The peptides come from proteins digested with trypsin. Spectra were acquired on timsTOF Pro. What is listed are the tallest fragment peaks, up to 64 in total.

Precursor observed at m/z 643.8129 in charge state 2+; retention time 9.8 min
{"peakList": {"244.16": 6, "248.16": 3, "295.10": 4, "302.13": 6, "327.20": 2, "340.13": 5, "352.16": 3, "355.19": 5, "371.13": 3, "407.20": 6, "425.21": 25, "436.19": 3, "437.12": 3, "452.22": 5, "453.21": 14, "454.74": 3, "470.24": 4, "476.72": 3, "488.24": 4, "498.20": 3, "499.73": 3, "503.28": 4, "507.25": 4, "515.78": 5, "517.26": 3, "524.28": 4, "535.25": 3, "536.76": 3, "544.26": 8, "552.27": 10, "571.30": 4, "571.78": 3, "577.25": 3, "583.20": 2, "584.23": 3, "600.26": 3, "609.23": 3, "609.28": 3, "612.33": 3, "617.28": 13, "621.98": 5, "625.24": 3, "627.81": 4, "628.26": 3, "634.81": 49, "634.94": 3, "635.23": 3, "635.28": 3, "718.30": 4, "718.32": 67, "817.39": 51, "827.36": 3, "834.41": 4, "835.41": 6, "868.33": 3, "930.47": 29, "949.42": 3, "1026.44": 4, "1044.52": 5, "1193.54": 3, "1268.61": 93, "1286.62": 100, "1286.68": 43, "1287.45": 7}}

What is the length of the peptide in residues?
11 residues long.

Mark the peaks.
precursor 1286.62, y6 718.32, y7 817.39, precursor-18^2 634.81, y8 930.47, b4-17 453.21, y5 617.28, b5-17 552.27, y2 244.16, b4-18 452.22, y9 1044.52, y3-18 355.19, b3-17 340.13, b4 470.24, y4 488.24, b9-17 1026.44, int. NLV 327.20

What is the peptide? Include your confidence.
QNNLVTEDEPK
Probability: 99%

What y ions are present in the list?
y2, y4, y5, y6, y7, y8 and y9.

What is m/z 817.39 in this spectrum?
Ion: y7. m/z: 817.39. Corresponds to the last 7 residues (VTEDEPK), charge 1+.

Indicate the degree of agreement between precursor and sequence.
That is an error of -2.9 ppm, since the calculated m/z is 643.8148.

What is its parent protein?
Oxysterol-binding protein homolog 2 (OSH2, Q12451), residues 811 to 821.